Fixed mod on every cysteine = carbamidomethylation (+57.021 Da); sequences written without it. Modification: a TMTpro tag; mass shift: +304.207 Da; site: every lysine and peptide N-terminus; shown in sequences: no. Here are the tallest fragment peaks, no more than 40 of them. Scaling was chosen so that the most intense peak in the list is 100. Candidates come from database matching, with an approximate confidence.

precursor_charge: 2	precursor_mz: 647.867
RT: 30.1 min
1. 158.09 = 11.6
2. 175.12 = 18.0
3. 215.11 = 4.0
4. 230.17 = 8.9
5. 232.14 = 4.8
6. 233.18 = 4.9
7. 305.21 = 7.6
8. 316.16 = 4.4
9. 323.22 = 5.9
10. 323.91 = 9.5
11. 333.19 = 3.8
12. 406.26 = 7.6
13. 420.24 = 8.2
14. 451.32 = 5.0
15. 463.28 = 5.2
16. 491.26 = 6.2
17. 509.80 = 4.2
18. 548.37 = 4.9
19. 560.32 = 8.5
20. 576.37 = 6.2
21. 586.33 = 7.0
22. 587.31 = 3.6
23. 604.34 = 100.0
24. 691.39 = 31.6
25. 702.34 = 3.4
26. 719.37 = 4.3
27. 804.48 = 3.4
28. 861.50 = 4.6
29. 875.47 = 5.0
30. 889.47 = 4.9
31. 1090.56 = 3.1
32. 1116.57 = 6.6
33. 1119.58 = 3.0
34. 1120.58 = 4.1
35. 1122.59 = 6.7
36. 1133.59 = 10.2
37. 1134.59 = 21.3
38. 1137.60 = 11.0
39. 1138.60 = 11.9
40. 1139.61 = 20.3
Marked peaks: y1 (175.12), y2 (232.14), y3 (333.19), y5 (491.26), y6 (604.34), y7 (719.37), y9 (889.47), b1 (406.26), b2 (463.28), b3 (576.37), b4 (691.39), b5 (804.48), b6 (861.50), y1-17 (158.09), y2-17 (215.11), y3-17 (316.16), y6-18 (586.33), y6-17 (587.31), y7-17 (702.34), a3 (548.37), intact tag (305.21)
Possible peptides:
* TGIDLGTTGR: 0.99
Formula: C48[13C]7H96N14[15N]2O19
Calculated mass: 1293.7213 Da
Explained intensity: 61%
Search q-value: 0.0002
Protein's organism: Rattus norvegicus

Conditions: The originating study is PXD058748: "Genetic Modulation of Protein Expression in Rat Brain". Sample origin: Rattus norvegicus. The sample: material: whole brain. Protein cleavage by trypsin. How were the spectra acquired? On Orbitrap Fusion, using HCD.